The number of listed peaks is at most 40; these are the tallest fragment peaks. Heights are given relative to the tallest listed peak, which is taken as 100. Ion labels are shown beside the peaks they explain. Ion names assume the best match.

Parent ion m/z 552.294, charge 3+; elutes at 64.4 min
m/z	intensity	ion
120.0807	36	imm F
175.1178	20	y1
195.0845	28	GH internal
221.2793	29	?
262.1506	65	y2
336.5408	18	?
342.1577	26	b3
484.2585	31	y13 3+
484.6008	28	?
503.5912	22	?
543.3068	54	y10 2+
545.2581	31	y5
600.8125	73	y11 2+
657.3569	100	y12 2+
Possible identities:
#1 FGHLDLTGLRPGESR, 90%
Explained intensity: 83%; Bonds covered: 7 of 14; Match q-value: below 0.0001; Protein match: Pseudouridine synthase (rluB, A0A0H2ZM97); Residues: 208-222; Species: Streptococcus pneumoniae; Precursor neutral mass: 1653.860 Da; Order taken from the database: F1-G2, L6-R10, P11-E13

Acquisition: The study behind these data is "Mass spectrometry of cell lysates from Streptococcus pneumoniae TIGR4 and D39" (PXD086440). Organisms in this study: Streptococcus pneumoniae TIGR4 and Streptococcus pneumoniae D39. Conditions of this sample: strain: TIGR4; genotype: wild type; material: cell lysate; extract: size-exclusion fractions 4-5, >10 kDa, SDS-PAGE band. The protein sample was treated with trypsin for digestion. Run on Q Exactive HF.